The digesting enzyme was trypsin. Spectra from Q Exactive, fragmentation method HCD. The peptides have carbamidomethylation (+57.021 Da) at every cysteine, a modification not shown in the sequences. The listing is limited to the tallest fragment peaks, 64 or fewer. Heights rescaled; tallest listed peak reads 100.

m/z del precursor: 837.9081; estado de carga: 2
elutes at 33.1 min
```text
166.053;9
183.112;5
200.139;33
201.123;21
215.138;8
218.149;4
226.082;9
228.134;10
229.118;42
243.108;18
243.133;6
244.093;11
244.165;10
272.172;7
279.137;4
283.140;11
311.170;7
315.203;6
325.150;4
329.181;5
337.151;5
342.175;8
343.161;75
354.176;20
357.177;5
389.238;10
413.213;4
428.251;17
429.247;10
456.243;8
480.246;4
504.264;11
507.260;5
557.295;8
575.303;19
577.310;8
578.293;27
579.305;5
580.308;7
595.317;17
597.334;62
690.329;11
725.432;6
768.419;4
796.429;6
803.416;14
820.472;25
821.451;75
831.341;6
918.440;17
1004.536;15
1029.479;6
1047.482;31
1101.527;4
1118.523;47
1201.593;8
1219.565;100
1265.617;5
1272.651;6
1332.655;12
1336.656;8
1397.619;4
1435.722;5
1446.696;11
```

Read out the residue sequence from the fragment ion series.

The precursor m/z of 837.9081 at charge 2+ translates to a neutral mass of 1673.802 Da.

y series from the C-terminal end, starting value H2O + H+ (19.018):
y? 389.238: +370.220 = an unassigned stretch
y? 504.264: +115.026 = D
y? 575.303: +71.039 = A
y? 690.329: +115.026 = D
y? 803.416: +113.087 = L/I
y? 918.440: +115.024 = D
y? 1047.482: +129.042 = E
y? 1118.523: +71.041 = A
y? 1219.565: +101.042 = T
y? 1332.655: +113.090 = L/I
y? 1446.696: +114.041 = N
End of the y ladder to MH+: 228.11 = a gap (could be D + L/I, or E + V, or M + P, in either order)

b ladder, starting at 1.007 for a proton, read from the N-terminus:
b2 229.118: +228.111 = a gap (could be D + L/I, or E + V, or M + P, in either order)
b3 343.161: +114.043 = N
b4 456.243: +113.082 = L/I
b5 557.295: +101.052 = T

Combined: {228.111}NLTAEDLDAD{370.220}. These steps give only the mass of each gap. L is written for L/I.

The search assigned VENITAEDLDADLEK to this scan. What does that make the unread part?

228.111 = VE (calculated 228.111)
370.220 = LEK (calculated 370.222)
Its calculated mass is 1673.800 Da, and the precursor gives 1673.802.

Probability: 99%
Ion assignments:
200.139 int(NI-CO)
201.123 a2
215.138 int(IT)
226.082 int(EN-H2O)
228.134 int(NI)
229.118 b2
243.133 int(LE)
244.093 int(EN)
311.170 int(NIT-H2O)
325.150 b3-H2O
329.181 int(NIT)
343.161 b3
357.177 int(ENI)
389.238 y3
428.251 a4
456.243 b4
504.264 y4
557.295 b5
575.303 y5
690.329 y6
803.416 y7
918.440 y8
1029.479 y9-H2O
1047.482 y9
1118.523 y10
1219.565 y11
1332.655 y12
1446.696 y13